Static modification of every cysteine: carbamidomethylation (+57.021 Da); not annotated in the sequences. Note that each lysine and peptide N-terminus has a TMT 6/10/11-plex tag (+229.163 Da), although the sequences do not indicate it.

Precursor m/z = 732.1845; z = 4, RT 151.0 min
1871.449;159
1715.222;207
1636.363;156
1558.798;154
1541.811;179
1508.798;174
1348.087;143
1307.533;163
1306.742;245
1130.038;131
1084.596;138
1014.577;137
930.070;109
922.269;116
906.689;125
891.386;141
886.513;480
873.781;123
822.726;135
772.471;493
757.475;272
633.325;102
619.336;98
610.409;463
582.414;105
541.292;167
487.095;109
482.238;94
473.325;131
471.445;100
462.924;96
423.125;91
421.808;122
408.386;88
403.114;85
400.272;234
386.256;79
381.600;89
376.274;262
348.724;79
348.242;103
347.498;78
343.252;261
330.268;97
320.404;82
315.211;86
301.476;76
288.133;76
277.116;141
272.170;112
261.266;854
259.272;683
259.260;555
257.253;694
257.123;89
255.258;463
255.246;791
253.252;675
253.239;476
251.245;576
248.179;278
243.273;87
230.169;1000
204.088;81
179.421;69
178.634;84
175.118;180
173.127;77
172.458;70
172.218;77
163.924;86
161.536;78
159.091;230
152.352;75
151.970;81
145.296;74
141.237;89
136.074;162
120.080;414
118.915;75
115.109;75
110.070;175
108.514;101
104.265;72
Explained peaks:
| m/z | ion |
|---|---|
| 376.274 | y1 |
| 772.471 | y5 |
| 343.252 | b1 |
| 400.272 | b2 |
| 610.409 | b4 |
| 757.475 | b5 |
| 886.513 | b6 |
| 1014.577 | b7 |
| 582.414 | a4 |
| 120.080 | Imm-F |
| 230.169 | whole tag |
Suggested sequence: LGPIFEQSLVQQQVKPALDK
Conf.: highly likely, 90%
Modifications: only the fixed ones
Calculated mass: 2924.7308 Da
Intensity explained: 24%
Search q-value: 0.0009
Taxon: Mytilus galloprovincialis
Measured neutral mass: 2924.709 Da
Order not shown by the fragments: P3-I4, S8-K15, P16-D19

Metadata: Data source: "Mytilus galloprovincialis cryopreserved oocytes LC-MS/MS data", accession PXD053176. Organism(s): Mytilus galloprovincialis. The sample: material: oocytes; multiplexed conditions: seawater control, DMSO 1.5 M, ethylene glycol 1.5 M, each cryoprotectant with flash freezing or monitored slow freezing; fraction: 7. Proteins were cut into peptides with trypsin. Spectra from LTQ Orbitrap Elite.